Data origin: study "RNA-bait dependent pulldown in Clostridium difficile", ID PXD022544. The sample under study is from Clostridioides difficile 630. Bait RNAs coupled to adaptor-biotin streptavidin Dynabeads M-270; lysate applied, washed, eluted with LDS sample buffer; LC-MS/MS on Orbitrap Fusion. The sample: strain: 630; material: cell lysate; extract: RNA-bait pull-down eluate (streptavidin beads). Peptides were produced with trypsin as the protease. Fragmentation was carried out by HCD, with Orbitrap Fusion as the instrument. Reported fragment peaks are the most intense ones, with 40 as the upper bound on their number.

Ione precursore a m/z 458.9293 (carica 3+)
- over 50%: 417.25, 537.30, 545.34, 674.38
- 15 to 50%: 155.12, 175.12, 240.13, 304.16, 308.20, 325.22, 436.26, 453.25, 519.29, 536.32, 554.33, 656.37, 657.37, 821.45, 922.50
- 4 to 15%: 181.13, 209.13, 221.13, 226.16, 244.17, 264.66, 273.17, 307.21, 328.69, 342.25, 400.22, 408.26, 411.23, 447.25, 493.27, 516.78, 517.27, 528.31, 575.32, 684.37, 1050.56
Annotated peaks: 175.12 [y1]; 304.16 [y2]; 417.25 [y3]; 209.13 [y3^2+]; 545.34 [y4]; 273.17 [y4^2+]; 674.38 [y5]; 821.45 [y6]; 411.23 [y6^2+]; 922.50 [y7]; 1050.56 [y8]; 575.32 [y9^2+]; 155.12 [b1]; 226.16 [b2]; 325.22 [b3]; 554.33 [b5]; 400.22 [y3-17]; 528.31 [y4-17]; 264.66 [y4-17^2+]; 656.37 [y5-18]; 328.69 [y5-18^2+]; 516.78 [y8-18^2+]; 517.27 [y8-17^2+]; 307.21 [b3-18]; 308.20 [b3-17]; 436.26 [b4-17]; 537.30 [b5-17]; 684.37 [b6-17]; 453.25 [prec-17^3+]
Candidate: (+26)-KAVQTFEKLER, probability 90%
Theoretical neutral mass: 1373.7667 Da | Mass error: -0.5 ppm | Bonds covered: 10 of 10 | From protein: Polyribonucleotide nucleotidyltransferase (pnp, Q18BI4) | Location: 256-266 | Protein's organism: Clostridioides difficile | Observed mass: 1373.766 Da | Order taken from the database: none